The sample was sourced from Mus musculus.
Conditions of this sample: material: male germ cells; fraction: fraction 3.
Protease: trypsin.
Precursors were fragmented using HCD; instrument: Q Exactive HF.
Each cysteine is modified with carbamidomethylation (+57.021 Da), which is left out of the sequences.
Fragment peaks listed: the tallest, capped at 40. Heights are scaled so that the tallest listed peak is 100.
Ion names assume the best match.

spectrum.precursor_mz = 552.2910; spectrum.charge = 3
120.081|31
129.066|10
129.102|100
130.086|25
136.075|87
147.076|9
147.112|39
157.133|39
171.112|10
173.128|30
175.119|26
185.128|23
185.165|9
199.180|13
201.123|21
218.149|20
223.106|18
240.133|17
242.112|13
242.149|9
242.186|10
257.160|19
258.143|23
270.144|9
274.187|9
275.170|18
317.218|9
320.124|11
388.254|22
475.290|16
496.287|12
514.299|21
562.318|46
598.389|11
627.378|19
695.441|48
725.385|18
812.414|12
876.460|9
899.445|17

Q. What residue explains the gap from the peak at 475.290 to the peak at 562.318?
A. Between the peaks lies a gap of 87.028, matching serine (S), for which the residue mass is 87.032.

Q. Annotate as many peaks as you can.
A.
y(1)-H2O: 129.102
imm. Y: 136.075
y(5): 562.318
y(1): 147.112
internal SI-CO: 173.128
y(1)-NH3: 130.086
y(2)-NH3: 258.143
y(3): 388.254
internal SI: 201.123
b(5): 514.299
b(6): 627.378
y(2)-H2O: 257.160
y(6): 725.385
y(2): 275.170
y(8): 899.445
y(4): 475.290
b(5)-H2O: 496.287
y(7): 812.414
b(2): 242.186
internal LG: 171.112
internal IQ: 242.149

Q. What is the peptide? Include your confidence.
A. KLGQSIESSYSSIQK - 99%

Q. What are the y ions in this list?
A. y1, y2, y3, y4, y5, y6, y7 and y8.

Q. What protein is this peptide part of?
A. Anaphase-promoting complex subunit 4 (Anapc4, Q91W96), residues 332 to 346.

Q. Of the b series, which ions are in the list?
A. b2, b5 and b6.